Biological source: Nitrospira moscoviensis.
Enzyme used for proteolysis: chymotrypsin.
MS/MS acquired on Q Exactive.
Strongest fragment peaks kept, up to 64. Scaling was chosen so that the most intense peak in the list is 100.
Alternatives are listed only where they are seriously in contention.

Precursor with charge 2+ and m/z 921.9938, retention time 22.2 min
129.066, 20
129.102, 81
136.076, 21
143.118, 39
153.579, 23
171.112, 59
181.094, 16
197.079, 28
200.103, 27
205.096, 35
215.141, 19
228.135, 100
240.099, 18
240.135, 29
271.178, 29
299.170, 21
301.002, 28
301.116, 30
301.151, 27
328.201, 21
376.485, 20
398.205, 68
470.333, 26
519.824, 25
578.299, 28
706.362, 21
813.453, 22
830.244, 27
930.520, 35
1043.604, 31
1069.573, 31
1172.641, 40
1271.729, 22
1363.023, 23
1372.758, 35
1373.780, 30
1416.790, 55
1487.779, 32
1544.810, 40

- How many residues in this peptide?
  A total of 18 residues.

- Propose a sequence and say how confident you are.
  VAGAGDTVEIRPVKASSW (prob. 99%)

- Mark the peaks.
  205.096 (y1) | 578.299 (y5) | 930.520 (y8) | 1043.604 (y9) | 1172.641 (y10) | 1271.729 (y11) | 1372.758 (y12) | 1487.779 (y13) | 1544.810 (y14) | 171.112 (b2) | 228.135 (b3) | 299.170 (b4) | 1069.573 (b11) | 143.118 (a2) | 271.178 (a4) | 129.066 (AG internal) | 200.103 (AGA internal) | 301.116 (GAGD internal)

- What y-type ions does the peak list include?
  y1, y5, y8, y9, y10, y11, y12, y13 and y14.

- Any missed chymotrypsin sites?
  None were missed.

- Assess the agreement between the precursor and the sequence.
  m/z (calc) = 921.9891; error = +5.1 ppm.

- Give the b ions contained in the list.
  b2, b3, b4 and b11.